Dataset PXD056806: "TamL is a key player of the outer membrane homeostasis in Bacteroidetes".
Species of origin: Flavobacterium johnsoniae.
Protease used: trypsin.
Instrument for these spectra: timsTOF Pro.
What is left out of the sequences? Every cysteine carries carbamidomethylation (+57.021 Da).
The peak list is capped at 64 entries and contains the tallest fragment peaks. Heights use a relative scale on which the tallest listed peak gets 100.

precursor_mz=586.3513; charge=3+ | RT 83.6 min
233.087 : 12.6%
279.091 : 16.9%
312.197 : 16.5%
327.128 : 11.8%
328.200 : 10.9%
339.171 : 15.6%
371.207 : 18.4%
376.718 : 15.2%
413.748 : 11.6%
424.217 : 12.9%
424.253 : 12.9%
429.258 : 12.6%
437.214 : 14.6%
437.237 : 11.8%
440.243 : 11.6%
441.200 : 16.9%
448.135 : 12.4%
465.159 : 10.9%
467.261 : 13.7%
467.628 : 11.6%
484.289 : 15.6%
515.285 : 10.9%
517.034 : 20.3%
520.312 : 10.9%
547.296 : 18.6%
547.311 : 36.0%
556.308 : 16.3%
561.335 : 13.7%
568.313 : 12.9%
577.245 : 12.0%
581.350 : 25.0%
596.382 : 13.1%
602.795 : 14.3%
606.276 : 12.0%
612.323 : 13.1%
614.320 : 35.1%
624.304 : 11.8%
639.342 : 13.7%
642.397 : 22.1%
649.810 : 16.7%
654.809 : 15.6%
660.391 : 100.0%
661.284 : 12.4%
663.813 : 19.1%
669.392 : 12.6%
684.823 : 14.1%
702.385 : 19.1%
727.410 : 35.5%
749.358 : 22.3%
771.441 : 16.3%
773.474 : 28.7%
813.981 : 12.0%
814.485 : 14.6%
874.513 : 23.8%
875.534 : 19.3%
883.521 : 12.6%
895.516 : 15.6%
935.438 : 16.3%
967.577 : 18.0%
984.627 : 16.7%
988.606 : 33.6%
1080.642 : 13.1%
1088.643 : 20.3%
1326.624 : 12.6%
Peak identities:
547.311  y5
660.391  y6 +L
773.474  y7 +L
556.308  b6
669.392  b7 +L
883.521  b9 +TI
Interpretation: LAGINSLTITLLAESLK, probability 90%
Chemical formula: C79H141N19O25
Mass error: -1.4 ppm
Cleavages seen: 6 of 16
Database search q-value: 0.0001
Source protein: YceI-like domain-containing protein (SAMN05444388_101122, A0A1M5FVA0)
Organism: Flavobacterium johnsoniae
Precursor neutral mass: 1756.032 Da